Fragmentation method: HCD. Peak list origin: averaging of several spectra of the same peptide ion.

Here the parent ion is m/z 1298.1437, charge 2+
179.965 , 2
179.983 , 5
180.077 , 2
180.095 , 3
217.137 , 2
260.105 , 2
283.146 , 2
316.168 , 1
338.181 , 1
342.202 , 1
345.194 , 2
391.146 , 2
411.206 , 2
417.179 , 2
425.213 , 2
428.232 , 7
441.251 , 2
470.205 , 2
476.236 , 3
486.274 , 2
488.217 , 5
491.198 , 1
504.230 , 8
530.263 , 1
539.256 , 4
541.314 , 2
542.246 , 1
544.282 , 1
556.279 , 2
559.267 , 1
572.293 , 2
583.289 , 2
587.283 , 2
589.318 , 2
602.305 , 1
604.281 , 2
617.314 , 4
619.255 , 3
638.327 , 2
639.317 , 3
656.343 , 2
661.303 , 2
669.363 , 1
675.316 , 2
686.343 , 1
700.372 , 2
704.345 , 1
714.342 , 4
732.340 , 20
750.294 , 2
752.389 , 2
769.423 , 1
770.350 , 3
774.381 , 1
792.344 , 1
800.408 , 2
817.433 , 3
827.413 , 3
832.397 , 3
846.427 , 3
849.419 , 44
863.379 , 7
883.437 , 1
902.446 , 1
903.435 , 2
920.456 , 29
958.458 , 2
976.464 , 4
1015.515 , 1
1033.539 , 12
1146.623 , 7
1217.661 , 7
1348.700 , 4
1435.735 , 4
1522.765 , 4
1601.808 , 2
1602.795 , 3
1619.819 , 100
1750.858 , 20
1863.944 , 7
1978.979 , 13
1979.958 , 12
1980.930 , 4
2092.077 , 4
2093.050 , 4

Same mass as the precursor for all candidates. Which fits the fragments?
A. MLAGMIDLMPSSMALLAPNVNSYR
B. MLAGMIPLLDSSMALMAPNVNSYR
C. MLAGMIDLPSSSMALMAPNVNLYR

A = MLAGMIDLMPSSMALLAPNVNSYR. b and y ions that find a matching peak: 21 for A, 13 for B and 10 for C.

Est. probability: 99%
Peak identities:
1619.819 → y15
849.419 → y7
920.456 → y8
1750.858 → y16
732.340 → b7
1978.979 → y18
1033.539 → y9
1979.958 → y18+i
504.230 → b5
1217.661 → y11
1146.623 → y10
1863.944 → y17
1980.930 → y18+2i
976.464 → b9
539.256 → y4
617.314 → b6
1348.700 → y12
1435.735 → y13
1522.765 → y14
1602.795 → y15-17
476.236 → a5
832.397 → y7-17
827.413 → b8-18
260.105 → int AGM
217.137 → a2
1601.808 → y15-18
417.179 → int GMID
903.435 → y8-17
589.318 → a6
587.283 → int PSSMAL
425.213 → y3
958.458 → b9-18
675.316 → int PNVNSY
638.327 → y5
704.345 → a7
902.446 → y8-18
316.168 → b3
342.202 → int IDL
338.181 → y2